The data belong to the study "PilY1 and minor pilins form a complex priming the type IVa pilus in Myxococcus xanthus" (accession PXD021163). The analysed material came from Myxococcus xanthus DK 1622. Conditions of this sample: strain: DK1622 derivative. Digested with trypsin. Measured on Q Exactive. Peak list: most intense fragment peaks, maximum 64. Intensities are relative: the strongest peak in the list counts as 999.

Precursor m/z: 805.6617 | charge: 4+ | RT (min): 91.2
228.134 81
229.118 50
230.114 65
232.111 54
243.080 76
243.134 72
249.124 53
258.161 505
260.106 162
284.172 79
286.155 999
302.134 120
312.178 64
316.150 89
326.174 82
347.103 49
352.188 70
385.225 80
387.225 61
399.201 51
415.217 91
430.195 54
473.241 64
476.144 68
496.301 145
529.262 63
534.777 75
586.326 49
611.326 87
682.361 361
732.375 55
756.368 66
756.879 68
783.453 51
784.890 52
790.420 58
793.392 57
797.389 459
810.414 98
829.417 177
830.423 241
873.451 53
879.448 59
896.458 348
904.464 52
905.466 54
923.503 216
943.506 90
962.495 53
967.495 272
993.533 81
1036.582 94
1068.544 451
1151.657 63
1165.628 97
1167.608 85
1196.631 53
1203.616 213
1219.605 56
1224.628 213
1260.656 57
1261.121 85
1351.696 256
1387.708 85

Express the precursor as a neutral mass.
Taking the proton mass 1.00728 off the m/z and then multiplying by 4 gives 3218.618 Da.

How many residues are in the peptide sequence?
30 amino acid residues.

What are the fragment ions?
y2 +HR (312.178); y4 +AL (496.301); y5 +D (611.326); y6 +A (682.361); y7 +D (797.389); y7 2+ (399.201); y8 +V (896.458); y9 +A (967.495); y10 +T (1068.544); y10 2+ (534.777); y11 +V (1167.608); y12 +G (1224.628); y13 +Y (1387.708); y18 2+ (962.495); y23 2+ (1203.616); y24 2+ +N (1260.656); b2 +VW (286.155); b3 +V (385.225); y8-NH3 (879.448); b24-NH3 2+ (1261.121); a2 (258.161); internal IN (228.134); internal DI (229.118); internal TQ (230.114); internal VSD (302.134); internal SDI (316.150); internal VSDI (415.217); internal SDIN (430.195)

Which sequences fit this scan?
VWVSDINPASVQHAVTQYGVTAVDADALHR - 99%

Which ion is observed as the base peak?
m/z 286.155: b2, the first 2 residues (VW), charge 1+.

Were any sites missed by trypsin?
There are none.

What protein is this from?
Glu/Leu/Phe/Val dehydrogenase family protein (MXAN_1074, Q1DDD9), residues 197 to 226.